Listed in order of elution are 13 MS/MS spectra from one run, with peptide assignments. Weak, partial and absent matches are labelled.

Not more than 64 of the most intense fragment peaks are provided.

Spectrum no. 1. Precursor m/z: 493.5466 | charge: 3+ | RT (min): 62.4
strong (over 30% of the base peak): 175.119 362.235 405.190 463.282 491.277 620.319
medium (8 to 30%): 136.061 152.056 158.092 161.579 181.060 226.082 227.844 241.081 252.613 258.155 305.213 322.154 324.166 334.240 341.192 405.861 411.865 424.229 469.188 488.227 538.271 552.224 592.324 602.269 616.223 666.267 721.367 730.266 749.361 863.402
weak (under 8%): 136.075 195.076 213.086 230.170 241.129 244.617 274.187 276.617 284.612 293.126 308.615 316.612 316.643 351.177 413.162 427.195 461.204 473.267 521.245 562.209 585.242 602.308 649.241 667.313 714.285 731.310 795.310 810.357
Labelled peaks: no ion series assigned
Proposed peptide: no confident match
Observed mass: 1477.618 Da

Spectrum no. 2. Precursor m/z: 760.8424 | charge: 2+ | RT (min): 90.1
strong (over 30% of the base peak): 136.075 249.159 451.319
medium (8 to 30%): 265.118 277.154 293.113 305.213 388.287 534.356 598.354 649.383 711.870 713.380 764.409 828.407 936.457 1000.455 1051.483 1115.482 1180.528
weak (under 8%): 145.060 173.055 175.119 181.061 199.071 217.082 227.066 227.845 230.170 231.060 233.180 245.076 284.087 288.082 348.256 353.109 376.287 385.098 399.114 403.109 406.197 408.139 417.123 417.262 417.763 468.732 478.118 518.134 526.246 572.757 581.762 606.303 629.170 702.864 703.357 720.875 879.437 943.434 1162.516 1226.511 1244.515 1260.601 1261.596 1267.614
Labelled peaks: 136.075 -> Y immonium, 145.060 -> internal-DG-CO, 173.055 -> internal-DG, 217.082 -> internal-ED-CO, 227.066 -> internal-ED-H2O, 231.060 -> internal-DD, 245.076 -> internal-ED, 249.159 -> a2, 265.118 -> internal-YE-CO, 277.154 -> b2, 288.082 -> internal-DGD, 293.113 -> internal-YE, 305.213 -> intact tag, 403.109 -> internal-DGDD, 406.197 -> b3, 408.139 -> internal-YED, 417.123 -> internal-EDGD, 451.319 -> y1, 534.356 -> y2-CH4SO, 598.354 -> y2, 649.383 -> y3-CH4SO, 713.380 -> y3, 764.409 -> y4-CH4SO, 828.407 -> y4, 879.437 -> y5-CH4SO, 936.457 -> y6-CH4SO, 943.434 -> y5, 1000.455 -> y6, 1051.483 -> y7-CH4SO, 1115.482 -> y7, 1180.528 -> y8-CH4SO, 1226.511 -> y8-H2O, 1244.515 -> y8
Proposed peptide: IYEDGDDDM[Oxidation]K[TMTpro]
Est. probability: 99%
Theoretical neutral mass: 1519.6673 Da; Error: +1.9 ppm; Bond coverage: 8 of 9; Observed mass: 1519.670 Da

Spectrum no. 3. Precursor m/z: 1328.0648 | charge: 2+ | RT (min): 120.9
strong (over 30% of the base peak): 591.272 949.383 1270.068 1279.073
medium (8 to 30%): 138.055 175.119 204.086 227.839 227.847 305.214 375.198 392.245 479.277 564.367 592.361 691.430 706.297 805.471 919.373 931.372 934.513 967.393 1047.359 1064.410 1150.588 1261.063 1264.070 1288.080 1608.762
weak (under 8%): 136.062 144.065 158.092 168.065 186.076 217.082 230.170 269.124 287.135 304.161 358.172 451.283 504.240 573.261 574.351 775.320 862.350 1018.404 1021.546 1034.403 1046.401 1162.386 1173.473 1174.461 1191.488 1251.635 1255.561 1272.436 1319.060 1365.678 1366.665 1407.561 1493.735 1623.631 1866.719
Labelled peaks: 158.092 -> y1-NH3, 175.119 -> y1, 217.082 -> internal-ES, 287.135 -> y2-NH3, 304.161 -> y2, 305.214 -> intact tag, 358.172 -> y3-NH3, 375.198 -> y3, 392.245 -> b1, 451.283 -> a2, 479.277 -> b2, 504.240 -> y4, 564.367 -> a3, 573.261 -> y5-H2O, 574.351 -> b3-H2O, 591.272 -> y5, 592.361 -> b3, 691.430 -> b4, 706.297 -> y6, 775.320 -> y7-H2O, 805.471 -> b5, 862.350 -> y8-H2O, 934.513 -> b6, 949.383 -> y9-H3PO4, 1021.546 -> b7, 1047.359 -> y9, 1064.410 -> y10-H3PO4, 1150.588 -> b8, 1162.386 -> y10, 1251.635 -> b9, 1272.436 -> y11-H2O, 1279.073 -> p-H3PO4²⁺, 1319.060 -> p-H2O²⁺, 1365.678 -> b10, 1407.561 -> y13-H3PO4, 1493.735 -> b11, 1608.762 -> b12, 1623.631 -> y15-H3PO4, 1866.719 -> y17-H3PO4
Proposed peptide: [TMTpro]-SSLVNESETNQN[Deamidated]S[Phospho]SSDSEAER
Est. probability: 90%
Theoretical neutral mass: 2654.1153 Da; Error: -0.1 ppm; Bond coverage: 18 of 20; Observed mass: 2654.115 Da

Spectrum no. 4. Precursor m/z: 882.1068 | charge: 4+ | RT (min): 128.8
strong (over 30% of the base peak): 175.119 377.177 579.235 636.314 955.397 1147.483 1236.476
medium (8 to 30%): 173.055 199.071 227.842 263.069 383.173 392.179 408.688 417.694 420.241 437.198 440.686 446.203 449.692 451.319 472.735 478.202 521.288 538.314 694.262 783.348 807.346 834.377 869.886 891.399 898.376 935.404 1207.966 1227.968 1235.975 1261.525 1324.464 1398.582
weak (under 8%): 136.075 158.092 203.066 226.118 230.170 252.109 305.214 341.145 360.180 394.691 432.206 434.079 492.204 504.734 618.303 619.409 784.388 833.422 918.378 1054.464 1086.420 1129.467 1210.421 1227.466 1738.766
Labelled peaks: 158.092 -> y1-NH3, 175.119 -> y1, 305.214 -> intact tag, 341.145 -> internal-PDQ, 377.177 -> y3, 478.202 -> internal-EHNP, 492.204 -> y4, 521.288 -> b2, 579.235 -> y5, 694.262 -> y6, 783.348 -> b4, 807.346 -> y7, 918.378 -> y8-NH3, 935.404 -> y8, 1129.467 -> y10-H2O, 1147.483 -> y10, 1261.525 -> y11, 1398.582 -> y12
Proposed peptide: [TMTpro]-TDM[Oxidation]DGVGDQC[Carbamidomethyl]DNC[Carbamidomethyl]PLEHNPDQLDSDSDR
Est. probability: 85%
Other candidates: [TMTpro]-TDDM[Oxidation]GVGDQC[Carbamidomethyl]DNC[Carbamidomethyl]PLEHNPDQLDSDSDR (5%)
Theoretical neutral mass: 3524.4323 Da; Error: -9.7 ppm; Bond coverage: 12 of 27; Observed mass: 3524.398 Da; Termini: one end was not made by the enzyme

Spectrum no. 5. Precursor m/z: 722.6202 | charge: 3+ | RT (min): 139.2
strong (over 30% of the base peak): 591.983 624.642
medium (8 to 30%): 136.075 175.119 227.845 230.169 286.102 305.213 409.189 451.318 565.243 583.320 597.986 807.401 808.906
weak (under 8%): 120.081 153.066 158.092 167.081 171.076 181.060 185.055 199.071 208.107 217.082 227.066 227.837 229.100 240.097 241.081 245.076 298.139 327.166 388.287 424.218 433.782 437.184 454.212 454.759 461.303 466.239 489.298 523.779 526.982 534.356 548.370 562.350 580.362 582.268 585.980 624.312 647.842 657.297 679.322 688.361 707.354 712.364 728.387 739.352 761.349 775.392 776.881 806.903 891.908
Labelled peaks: 305.213 -> intact tag, 451.318 -> y1, 454.759 -> y5²⁺, 461.303 -> b2, 562.350 -> y2-H2O, 580.362 -> y2
Proposed peptide: [TMTpro]-GVS[Phospho]S[Phospho]ES[Phospho]S[Phospho]GDREK[TMTpro]
Est. probability: 45%
Other candidates: anything else (55%)
Observed mass: 2164.839 Da

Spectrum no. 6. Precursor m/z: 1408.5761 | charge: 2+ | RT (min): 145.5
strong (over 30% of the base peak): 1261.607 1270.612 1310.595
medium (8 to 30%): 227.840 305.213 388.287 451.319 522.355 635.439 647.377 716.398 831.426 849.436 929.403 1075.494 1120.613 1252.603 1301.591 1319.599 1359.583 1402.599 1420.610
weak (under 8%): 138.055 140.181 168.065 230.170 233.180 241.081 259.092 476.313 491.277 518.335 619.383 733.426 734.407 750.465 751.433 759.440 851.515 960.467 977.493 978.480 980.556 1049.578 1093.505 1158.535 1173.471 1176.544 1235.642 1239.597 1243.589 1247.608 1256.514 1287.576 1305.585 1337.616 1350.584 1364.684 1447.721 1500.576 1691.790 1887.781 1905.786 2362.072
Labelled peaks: 305.213 -> intact tag, 451.319 -> y1, 518.335 -> b2, 522.355 -> y2, 619.383 -> a3, 635.439 -> y3, 647.377 -> b3, 716.398 -> b4-H3PO4, 750.465 -> y4, 831.426 -> b5-H3PO4, 851.515 -> y5, 929.403 -> b5, 960.467 -> b6-H3PO4, 980.556 -> y6, 1049.578 -> y7-H3PO4, 1075.494 -> b7-H3PO4, 1120.613 -> y8-H3PO4, 1173.471 -> b7, 1235.642 -> y9-H3PO4, 1256.514 -> b8-H3PO4, 1359.583 -> p-H3PO4²⁺, 1364.684 -> y10-H3PO4, 1500.576 -> b10-H3PO4
Proposed peptide: [TMTpro]-GRES[Phospho]DEDT[Phospho]EDAS[Phospho]ETDLAK[TMTpro]
Est. probability: 55%
Other candidates: anything else (45%)
Observed mass: 2815.138 Da

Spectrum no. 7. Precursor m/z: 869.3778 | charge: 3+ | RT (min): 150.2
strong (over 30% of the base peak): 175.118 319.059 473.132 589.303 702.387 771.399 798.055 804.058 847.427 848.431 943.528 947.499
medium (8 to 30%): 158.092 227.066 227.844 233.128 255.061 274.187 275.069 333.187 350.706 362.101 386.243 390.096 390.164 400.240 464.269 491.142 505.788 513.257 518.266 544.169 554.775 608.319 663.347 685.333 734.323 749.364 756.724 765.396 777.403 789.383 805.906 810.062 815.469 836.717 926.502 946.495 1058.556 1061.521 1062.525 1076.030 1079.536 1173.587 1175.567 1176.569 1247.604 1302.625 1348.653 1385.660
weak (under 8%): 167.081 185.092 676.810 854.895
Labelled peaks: 158.092 -> y1-NH3, 175.118 -> y1, 333.187 -> y3, 513.257 -> b6-H3PO4²⁺, 518.266 -> y5, 589.303 -> y6, 702.387 -> y7, 815.469 -> y8, 836.717 -> p-H3PO4³⁺, 926.502 -> y9-NH3, 943.528 -> y9, 1058.556 -> y10, 1173.587 -> y11, 1302.625 -> y12, 1385.660 -> y13-H3PO4
Proposed peptide: [TMTpro]-S[Phospho]RTS[Phospho]VQT[Phospho]EDDQLIAGQSAR
Est. probability: 45%
Other candidates: [TMTpro]-S[Phospho]RT[Phospho]SVQT[Phospho]EDDQLIAGQSAR (25%); [TMTpro]-SRT[Phospho]S[Phospho]VQT[Phospho]EDDQLIAGQSAR (25%)
Observed mass: 2605.112 Da

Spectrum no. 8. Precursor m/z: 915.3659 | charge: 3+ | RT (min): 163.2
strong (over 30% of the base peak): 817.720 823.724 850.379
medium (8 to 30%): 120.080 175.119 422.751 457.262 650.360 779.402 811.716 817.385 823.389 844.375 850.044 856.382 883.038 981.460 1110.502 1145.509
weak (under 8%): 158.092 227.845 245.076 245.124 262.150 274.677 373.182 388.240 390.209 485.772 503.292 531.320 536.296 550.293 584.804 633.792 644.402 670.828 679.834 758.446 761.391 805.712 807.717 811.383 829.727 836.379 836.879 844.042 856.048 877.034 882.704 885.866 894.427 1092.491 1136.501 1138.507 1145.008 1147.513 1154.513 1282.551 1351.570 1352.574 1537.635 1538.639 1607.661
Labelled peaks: 120.080 -> F immonium, 158.092 -> y1-NH3, 175.119 -> y1, 245.124 -> y2-NH3, 262.150 -> y2, 274.677 -> b2²⁺, 373.182 -> y3-NH3, 388.240 -> b4²⁺, 390.209 -> y3, 422.751 -> b5-H3PO4²⁺, 503.292 -> y4, 531.320 -> b2-NH3, 644.402 -> b3-NH3, 650.360 -> y5, 758.446 -> b4-NH3, 761.391 -> y6-H2O, 779.402 -> y6, 882.704 -> p-H3PO4³⁺, 894.427 -> y7, 981.460 -> y8, 1092.491 -> y9-H2O, 1110.502 -> y9, 1282.551 -> y11, 1351.570 -> y12-H3PO4, 1352.574 -> y12-H3PO4 isotope, 1537.635 -> y14-H3PO4, 1538.639 -> y14-H3PO4 isotope
Proposed peptide: [TMTpro]-SRINS[Phospho]S[Phospho]GES[Phospho]GDESDEFLQSR
Est. probability: 99%
Theoretical neutral mass: 2743.0737 Da; Error: +0.8 ppm; Bond coverage: 12 of 19; Observed mass: 2743.076 Da

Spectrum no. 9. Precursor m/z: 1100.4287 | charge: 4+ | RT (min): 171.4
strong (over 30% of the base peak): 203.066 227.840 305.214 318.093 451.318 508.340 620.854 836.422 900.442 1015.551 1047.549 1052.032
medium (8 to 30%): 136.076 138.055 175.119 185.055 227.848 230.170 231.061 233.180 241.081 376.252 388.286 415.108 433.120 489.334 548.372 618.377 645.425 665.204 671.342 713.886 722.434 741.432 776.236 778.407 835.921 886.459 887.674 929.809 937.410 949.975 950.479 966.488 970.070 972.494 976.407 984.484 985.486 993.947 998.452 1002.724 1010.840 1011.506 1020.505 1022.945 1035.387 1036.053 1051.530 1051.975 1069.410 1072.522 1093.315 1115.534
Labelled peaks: 136.076 -> Y immonium, 203.066 -> y2-H3PO4, 305.214 -> intact tag, 318.093 -> y3-H3PO4, 433.120 -> y4-H3PO4, 620.854 -> b6²⁺, 713.886 -> b8²⁺, 778.407 -> b9²⁺, 835.921 -> b10²⁺, 836.422 -> b10²⁺ isotope, 900.442 -> b11²⁺, 949.975 -> b12²⁺, 950.479 -> b12²⁺ isotope, 984.484 -> b13-H3PO4²⁺
Proposed peptide: [TMTpro]-SK[TMTpro]ATEDGEEDEVS[Phospho]AGEK[TMTpro]EQDS[Phospho]DES[Phospho]YDDS[Phospho]D
Est. probability: 60%
Other candidates: [TMTpro]-SK[TMTpro]ATEDGEEDEVS[Phospho]AGEK[TMTpro]EQDS[Phospho]DESY[Phospho]DDS[Phospho]D (10%); [TMTpro]-SK[TMTpro]ATEDGEEDEVS[Phospho]AGEK[TMTpro]EQDSDES[Phospho]Y[Phospho]DDS[Phospho]D (5%); [TMTpro]-SK[TMTpro]ATEDGEEDEVSAGEK[TMTpro]EQDS[Phospho]DES[Phospho]Y[Phospho]DDS[Phospho]D (5%); anything else (20%)
Observed mass: 4397.686 Da

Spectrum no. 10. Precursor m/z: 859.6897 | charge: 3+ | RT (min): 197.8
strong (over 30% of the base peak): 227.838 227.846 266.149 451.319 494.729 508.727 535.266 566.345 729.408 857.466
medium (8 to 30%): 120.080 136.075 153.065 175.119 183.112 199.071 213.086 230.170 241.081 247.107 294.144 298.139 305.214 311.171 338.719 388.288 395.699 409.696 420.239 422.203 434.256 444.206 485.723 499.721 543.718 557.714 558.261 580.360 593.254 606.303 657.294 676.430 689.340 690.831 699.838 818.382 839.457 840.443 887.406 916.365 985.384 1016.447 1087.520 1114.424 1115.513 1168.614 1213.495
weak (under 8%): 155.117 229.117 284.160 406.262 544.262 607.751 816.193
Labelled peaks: 136.075 -> Y immonium, 305.214 -> intact tag, 420.239 -> b1, 451.319 -> y1, 535.266 -> b2, 566.345 -> y2, 606.303 -> b3, 689.340 -> b4-H3PO4, 729.408 -> y3, 818.382 -> b5-H3PO4, 839.457 -> y4-H2O, 840.443 -> y4-NH3, 857.466 -> y4, 916.365 -> b5, 985.384 -> b6-H3PO4, 1114.424 -> b7-H3PO4, 1168.614 -> y7-H3PO4, 1213.495 -> b8-H3PO4
Proposed peptide: [TMTpro]-DDAT[Phospho]ES[Phospho]EVES[Phospho]LQYDK[TMTpro]
Est. probability: 99%
Theoretical neutral mass: 2576.0507 Da; Error: -1.3 ppm; Bond coverage: 8 of 14; Observed mass: 2576.047 Da

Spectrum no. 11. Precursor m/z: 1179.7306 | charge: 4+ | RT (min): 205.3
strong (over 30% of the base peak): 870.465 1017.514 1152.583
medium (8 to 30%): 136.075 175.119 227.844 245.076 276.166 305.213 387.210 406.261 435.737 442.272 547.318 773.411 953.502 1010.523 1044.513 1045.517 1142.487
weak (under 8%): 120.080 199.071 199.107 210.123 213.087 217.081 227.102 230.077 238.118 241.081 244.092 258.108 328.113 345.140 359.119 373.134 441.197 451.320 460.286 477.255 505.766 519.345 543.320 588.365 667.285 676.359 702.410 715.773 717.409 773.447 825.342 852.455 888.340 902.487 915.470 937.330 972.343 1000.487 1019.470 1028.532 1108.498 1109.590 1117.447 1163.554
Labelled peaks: 136.075 -> Y immonium, 175.119 -> y1, 199.071 -> internal-DT-H2O, 199.107 -> internal-PE-CO, 217.081 -> internal-DT, 227.102 -> internal-PE, 230.077 -> internal-ND, 244.092 -> internal-DQ, 245.076 -> internal-ED, 258.108 -> internal-QE, 276.166 -> y2, 305.213 -> intact tag, 345.140 -> internal-TDQ, 359.119 -> internal-NDE, 373.134 -> internal-DQE, 387.210 -> y7²⁺, 435.737 -> y8²⁺, 442.272 -> b1, 460.286 -> y4, 477.255 -> y9-H3PO4²⁺, 505.766 -> y10-H3PO4²⁺, 543.320 -> b2, 547.318 -> y5, 676.359 -> y6, 715.773 -> b9-H3PO4²⁺, 773.411 -> y7, 825.342 -> b4, 852.455 -> y8-H2O, 870.465 -> y8, 953.502 -> y9-H3PO4, 972.343 -> b14²⁺, 1010.523 -> y10-H3PO4, 1019.470 -> b6-H3PO4, 1108.498 -> y10, 1109.590 -> y11-H3PO4, 1117.447 -> b6
Proposed peptide: [TMTpro]-HTS[Phospho]DYEDT[Phospho]DTEGGAYTDQELDETLNDEVGT[Phospho]PPESAITR
Est. probability: 70%
Other candidates: [TMTpro]-HTS[Phospho]DYEDTDT[Phospho]EGGAYTDQELDETLNDEVGT[Phospho]PPESAITR (5%); anything else (25%)
Observed mass: 4714.893 Da

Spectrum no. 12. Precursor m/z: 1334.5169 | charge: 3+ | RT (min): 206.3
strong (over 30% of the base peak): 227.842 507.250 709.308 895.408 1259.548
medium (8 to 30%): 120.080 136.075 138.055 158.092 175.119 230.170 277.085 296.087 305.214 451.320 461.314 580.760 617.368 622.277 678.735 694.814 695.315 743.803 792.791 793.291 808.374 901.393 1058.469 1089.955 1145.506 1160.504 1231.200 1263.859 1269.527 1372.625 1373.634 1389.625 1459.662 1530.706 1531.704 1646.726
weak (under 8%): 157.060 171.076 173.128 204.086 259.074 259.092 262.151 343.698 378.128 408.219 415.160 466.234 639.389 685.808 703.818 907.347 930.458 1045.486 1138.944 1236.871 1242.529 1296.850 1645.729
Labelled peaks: 120.080 -> F immonium, 136.075 -> Y immonium, 158.092 -> y1-NH3, 175.119 -> y1, 262.151 -> y2, 305.214 -> intact tag, 378.128 -> internal-DFD, 461.314 -> b1, 507.250 -> y5, 617.368 -> b3-H3PO4, 622.277 -> y6, 678.735 -> b8²⁺, 709.308 -> y7, 743.803 -> b10-H3PO4²⁺, 792.791 -> b10²⁺, 793.291 -> b10²⁺ isotope, 808.374 -> y8, 895.408 -> y9, 1058.469 -> y10, 1145.506 -> y11, 1160.504 -> y22-H3PO4²⁺, 1242.529 -> y12-NH3, 1259.548 -> y12, 1372.625 -> y13, 1459.662 -> y14, 1530.706 -> y15, 1531.704 -> y15 isotope, 1645.729 -> y16, 1646.726 -> y16 isotope
Proposed peptide: [TMTpro]-RSS[Phospho]S[Phospho]EDDDLDVES[Phospho]DFDDASINSYSVSDGSTSR
Est. probability: 60%
Other candidates: [TMTpro]-RS[Phospho]SS[Phospho]EDDDLDVES[Phospho]DFDDASINSYSVSDGSTSR (35%)
Observed mass: 4000.529 Da

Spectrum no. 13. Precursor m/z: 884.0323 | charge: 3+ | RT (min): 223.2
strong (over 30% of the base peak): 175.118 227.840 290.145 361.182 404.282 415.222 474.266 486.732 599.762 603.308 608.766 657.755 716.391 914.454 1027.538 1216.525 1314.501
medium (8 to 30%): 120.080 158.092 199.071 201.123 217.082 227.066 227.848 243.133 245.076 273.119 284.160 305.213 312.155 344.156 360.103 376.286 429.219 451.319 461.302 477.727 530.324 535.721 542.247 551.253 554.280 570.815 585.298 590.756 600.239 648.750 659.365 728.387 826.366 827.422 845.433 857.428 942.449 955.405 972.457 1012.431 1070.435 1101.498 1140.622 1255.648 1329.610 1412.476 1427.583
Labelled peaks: 158.092 -> y1-NH3, 175.118 -> y1, 217.082 -> internal-ED-CO, 227.066 -> internal-ED-H2O, 243.133 -> internal-EL, 245.076 -> internal-ED, 273.119 -> y2-NH3, 290.145 -> y2, 305.213 -> intact tag, 344.156 -> y3-NH3, 360.103 -> internal-DED, 361.182 -> y3, 376.286 -> a1, 404.282 -> b1, 461.302 -> b2, 474.266 -> y4, 530.324 -> b3-H3PO4, 570.815 -> y10-H3PO4²⁺, 585.298 -> y5-H2O, 603.308 -> y5, 659.365 -> b4-H3PO4, 716.391 -> y6, 826.366 -> b5-H3PO4, 827.422 -> y7-H2O, 845.433 -> y7, 914.454 -> y8-H3PO4, 955.405 -> b6-H3PO4, 1012.431 -> y8, 1027.538 -> y9-H3PO4, 1070.435 -> b7-H3PO4, 1140.622 -> y10-H3PO4, 1255.648 -> y11-H3PO4, 1314.501 -> b9-H3PO4, 1412.476 -> b9, 1427.583 -> b10-H3PO4
Proposed peptide: [TMTpro]-VGS[Phospho]ES[Phospho]EDEDLLS[Phospho]ELELADR
Est. probability: 98%
Theoretical neutral mass: 2649.0709 Da; Error: +1.6 ppm; Bond coverage: 11 of 18; Observed mass: 2649.075 Da

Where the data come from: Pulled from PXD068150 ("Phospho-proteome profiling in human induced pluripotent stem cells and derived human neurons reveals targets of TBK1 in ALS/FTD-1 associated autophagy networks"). Sample organism: Homo sapiens. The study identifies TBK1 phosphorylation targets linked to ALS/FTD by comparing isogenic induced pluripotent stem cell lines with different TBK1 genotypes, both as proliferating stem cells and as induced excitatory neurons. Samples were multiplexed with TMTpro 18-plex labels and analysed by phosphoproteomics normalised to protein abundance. Sample details: method: TMTpro 18-plex, Orbitrap HCD MS2. The digest was prepared with trypsin. The experiment used HCD for fragmentation.